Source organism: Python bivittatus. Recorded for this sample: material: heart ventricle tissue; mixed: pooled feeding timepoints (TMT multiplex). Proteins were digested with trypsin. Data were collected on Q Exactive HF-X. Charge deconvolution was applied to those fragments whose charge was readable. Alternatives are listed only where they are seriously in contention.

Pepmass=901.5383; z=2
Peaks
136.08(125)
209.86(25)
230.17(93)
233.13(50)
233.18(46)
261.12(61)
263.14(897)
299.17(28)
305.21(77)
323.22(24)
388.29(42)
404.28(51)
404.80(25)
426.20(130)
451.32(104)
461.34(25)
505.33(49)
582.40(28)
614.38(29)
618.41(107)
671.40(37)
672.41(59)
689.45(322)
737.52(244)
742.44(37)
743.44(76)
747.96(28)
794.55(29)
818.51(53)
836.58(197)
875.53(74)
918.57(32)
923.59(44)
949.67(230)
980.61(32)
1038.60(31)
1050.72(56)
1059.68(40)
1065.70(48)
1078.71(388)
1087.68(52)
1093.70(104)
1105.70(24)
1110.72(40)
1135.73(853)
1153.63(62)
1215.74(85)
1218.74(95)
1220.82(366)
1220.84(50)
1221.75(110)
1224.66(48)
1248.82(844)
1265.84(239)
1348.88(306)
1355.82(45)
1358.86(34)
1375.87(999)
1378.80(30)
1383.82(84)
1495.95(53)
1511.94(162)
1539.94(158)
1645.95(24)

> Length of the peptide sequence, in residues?
It contains 10 residues.

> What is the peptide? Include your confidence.
#1 (tmtpro)-K(tmtpro)VLEGIQYPF, high

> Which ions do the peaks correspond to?
Y immonium 136.08; int(YP-CO) 233.13; int(YP) 261.12; y2 263.14; int(GIQ) 299.17; intact tag 305.21; y3 426.20; b1 737.52; b2 836.58; b3 949.67; a4 1050.72; b4 1078.71; b5 1135.73; a6 1220.82; b6 1248.82; b7-H2O 1358.86; a8 1511.94; b8 1539.94

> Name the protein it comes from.
Nidogen-1 (NID1, A0A9F2R418), residues 1145 to 1154.

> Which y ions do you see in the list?
y2 and y3.